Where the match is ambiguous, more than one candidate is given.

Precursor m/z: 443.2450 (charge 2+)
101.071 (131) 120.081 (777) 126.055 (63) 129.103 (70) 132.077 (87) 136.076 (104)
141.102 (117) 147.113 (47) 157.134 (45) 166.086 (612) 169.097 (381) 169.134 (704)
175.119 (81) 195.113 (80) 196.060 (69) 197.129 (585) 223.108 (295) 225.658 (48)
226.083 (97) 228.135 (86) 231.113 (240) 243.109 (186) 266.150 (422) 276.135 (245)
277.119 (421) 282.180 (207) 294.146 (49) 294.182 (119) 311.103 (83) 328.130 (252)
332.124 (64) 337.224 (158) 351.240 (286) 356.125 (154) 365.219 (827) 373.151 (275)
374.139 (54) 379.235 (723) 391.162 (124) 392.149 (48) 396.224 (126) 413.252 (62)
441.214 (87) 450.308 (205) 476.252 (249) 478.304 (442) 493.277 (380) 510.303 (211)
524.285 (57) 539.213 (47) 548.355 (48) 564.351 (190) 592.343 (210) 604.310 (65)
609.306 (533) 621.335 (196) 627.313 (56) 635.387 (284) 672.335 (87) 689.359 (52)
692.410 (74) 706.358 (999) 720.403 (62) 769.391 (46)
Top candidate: VPPAINQF
Confidence: confident
Could also be: none found
Molecular formula: C42H64N10O11; Precursor error: -0.2 ppm; Intensity explained: 58%; Bond coverage: 6 of 7; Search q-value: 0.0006; Precursor neutral mass: 884.475 Da; Peptide ends: one end was not made by the enzyme; Residues whose order the peaks leave open: V1-P2
Fragment assignments: y1 166.086, y2 294.146, y6 689.359, b2 197.129, b3 294.182, b4 365.219, b5 478.304, b6 592.343, b7 720.403, y2-H2O 276.135, y2-NH3 277.119, y3-NH3 391.162, y6-NH3 672.335, y7-NH3 769.391, a2 169.134, a4 337.224, a5 450.308, a6 564.351, a7 692.410, internal PPA 266.150, internal PAI 282.180, internal PPAI 379.235, internal PAIN 396.224, internal PPAIN 493.277, internal PAINQ 524.285, internal PPAINQ 621.335, immonium Q 101.071, immonium F 120.081

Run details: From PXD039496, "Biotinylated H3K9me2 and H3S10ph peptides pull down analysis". The sample was sourced from Mus musculus. Mouse spermatogonial stem cells were differentiated in vitro for 48 h by co-culture with testicular somatic cells, and lysates were used for pull-down with biotinylated histone H3 peptides. Unmodified H3, H3K9me2 and H3S10ph peptide baits (three replicates each) were compared to identify modification-specific binding proteins. Protease for the digest: trypsin. The instrument in this experiment was Orbitrap Fusion Lumos. These are deconvoluted peaks, so an ion of higher charge, the precursor included, can appear at its 1+ m/z.